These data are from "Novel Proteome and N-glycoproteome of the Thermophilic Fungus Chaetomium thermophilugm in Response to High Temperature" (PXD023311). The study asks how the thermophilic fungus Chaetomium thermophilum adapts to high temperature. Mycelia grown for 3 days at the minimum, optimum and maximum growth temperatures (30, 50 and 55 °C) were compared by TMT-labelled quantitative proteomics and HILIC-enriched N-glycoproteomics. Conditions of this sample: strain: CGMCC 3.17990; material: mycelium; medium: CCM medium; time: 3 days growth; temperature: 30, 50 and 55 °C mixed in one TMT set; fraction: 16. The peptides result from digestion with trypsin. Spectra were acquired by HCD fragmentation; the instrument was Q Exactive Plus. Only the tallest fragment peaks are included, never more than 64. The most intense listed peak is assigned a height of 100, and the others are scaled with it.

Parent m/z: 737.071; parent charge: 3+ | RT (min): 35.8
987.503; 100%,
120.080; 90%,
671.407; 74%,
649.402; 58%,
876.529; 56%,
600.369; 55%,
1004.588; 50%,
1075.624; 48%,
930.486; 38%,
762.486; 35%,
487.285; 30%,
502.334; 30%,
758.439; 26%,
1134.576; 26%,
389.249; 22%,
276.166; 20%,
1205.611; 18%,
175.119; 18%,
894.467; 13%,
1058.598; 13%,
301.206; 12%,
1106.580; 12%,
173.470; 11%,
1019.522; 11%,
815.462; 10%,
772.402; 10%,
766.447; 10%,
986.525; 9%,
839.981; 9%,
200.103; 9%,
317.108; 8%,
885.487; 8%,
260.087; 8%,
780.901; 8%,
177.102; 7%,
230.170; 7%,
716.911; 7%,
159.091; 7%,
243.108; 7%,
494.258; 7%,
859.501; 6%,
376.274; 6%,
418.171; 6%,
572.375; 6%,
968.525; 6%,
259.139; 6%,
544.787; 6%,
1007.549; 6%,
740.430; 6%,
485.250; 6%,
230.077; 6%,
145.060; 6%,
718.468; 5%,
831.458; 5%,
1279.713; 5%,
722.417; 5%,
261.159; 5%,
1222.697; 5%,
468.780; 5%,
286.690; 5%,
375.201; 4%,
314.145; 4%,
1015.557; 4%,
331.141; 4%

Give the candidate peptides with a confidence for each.
(+229.16)-AWLASGDGFAQNLFLLTR, firm, 99%

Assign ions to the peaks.
b(8) (987.503), imm(F) (120.080), b(4) (671.407), y(5) (649.402), y(7) (876.529), b(3) (600.369), y(8) (1004.588), y(9) (1075.624), b(7) (930.486), y(6) (762.486), b(2) (487.285), y(4) (502.334), b(5) (758.439), b(9) (1134.576), y(3) (389.249), y(2) (276.166), b(10) (1205.611), y(1) (175.119), y(9)-NH3 (1058.598), b(1) (301.206), a(9) (1106.580), b(6) (815.462), internal AQ (200.103), internal SGDG (317.108), internal SGD (260.087), cleaved tag (230.170), imm(W) (159.091), internal QN (243.108), y(7)-NH3 (859.501), a(3) (572.375), y(2)-NH3 (259.139), b(5)-H2O (740.430), internal GDG (230.077), internal SG (145.060), y(11) (1279.713), internal LF (261.159), y(10) (1222.697), internal NLF (375.201), internal AQN (314.145)